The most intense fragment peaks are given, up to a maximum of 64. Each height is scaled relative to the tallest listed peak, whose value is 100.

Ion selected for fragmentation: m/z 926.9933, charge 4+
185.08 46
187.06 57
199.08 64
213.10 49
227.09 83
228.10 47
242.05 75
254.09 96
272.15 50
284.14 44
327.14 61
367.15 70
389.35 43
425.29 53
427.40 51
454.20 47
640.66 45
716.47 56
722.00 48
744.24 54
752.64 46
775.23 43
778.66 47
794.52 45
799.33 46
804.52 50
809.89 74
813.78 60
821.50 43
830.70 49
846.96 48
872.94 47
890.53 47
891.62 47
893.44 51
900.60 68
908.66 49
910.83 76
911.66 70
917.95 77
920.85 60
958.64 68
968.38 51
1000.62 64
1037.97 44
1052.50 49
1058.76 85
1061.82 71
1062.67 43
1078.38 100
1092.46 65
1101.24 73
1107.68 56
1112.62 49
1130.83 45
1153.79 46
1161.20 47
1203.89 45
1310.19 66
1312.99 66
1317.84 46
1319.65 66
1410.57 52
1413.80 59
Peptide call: [Carbamidomethyl]-LTISPDYAYGATGHPGIIPPHATLVFDVELLKLE
Confidence in the match: unlikely
Neutral mass: 3703.944 Da
Peaks accounted for: 389.35: y3, 744.24: y6, 958.64: y8, 1317.84: y11, 1052.50: y19++, 1101.24: y20++, 799.33: y22+++, 1312.99: y25++, 272.15: b2

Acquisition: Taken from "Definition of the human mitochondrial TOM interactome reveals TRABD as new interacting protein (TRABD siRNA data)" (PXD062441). The sample under study is from Homo sapiens. SILAC-labelled HEK293 Flp-In T-REx cells, siRNA knockdown for 72 h, equal lysate amounts mixed, urea lysis, reduction/alkylation, tryptic in-solution digestion; Vanquish Neo UHPLC coupled to Orbitrap Ascend Tribrid. Digestion was done with trypsin. Tandem mass spectra were obtained on Orbitrap Ascend by means of HCD fragmentation. MS2 resolution: low (0.5 m/z tolerance).